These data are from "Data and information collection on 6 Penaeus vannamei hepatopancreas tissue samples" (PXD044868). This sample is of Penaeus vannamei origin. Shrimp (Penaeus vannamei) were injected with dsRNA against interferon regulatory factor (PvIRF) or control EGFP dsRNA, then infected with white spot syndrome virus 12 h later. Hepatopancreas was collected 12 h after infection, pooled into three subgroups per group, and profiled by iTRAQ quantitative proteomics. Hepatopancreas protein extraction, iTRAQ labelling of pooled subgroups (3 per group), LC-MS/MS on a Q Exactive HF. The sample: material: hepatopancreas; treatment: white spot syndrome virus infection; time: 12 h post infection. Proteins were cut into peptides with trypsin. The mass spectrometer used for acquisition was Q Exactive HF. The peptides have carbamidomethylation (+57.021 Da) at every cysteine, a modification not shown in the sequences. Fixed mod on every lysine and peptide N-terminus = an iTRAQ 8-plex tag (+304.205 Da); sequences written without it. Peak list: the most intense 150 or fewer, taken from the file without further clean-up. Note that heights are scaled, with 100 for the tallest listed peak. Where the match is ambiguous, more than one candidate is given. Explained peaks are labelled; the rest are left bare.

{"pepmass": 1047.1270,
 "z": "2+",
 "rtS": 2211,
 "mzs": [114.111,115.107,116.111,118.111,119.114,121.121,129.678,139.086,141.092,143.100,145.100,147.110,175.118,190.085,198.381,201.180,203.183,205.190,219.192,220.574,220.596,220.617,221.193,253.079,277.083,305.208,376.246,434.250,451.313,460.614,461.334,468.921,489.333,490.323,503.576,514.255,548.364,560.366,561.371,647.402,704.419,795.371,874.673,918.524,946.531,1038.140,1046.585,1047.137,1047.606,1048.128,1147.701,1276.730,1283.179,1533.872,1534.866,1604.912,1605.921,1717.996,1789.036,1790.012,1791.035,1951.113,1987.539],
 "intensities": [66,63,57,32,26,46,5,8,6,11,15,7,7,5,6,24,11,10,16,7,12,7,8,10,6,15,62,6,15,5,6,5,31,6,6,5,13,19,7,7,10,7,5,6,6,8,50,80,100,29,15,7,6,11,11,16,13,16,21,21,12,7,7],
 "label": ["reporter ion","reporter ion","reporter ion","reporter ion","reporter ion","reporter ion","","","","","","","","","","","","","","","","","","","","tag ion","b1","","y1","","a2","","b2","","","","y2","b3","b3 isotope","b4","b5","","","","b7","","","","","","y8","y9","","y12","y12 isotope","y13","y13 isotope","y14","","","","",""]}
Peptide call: ALASGLESGVVTRPK
Reliability: confident, 99%
Mass error: -3.4 ppm | Matched intensity: 50% | Cleavages seen: 9 of 14 | Protein match: Histone H1 (C7M84_000113, A0A3R7PSD9) | Protein positions: 196-210 | Organism: Penaeus vannamei | Residues whose order the peaks leave open: S8-R13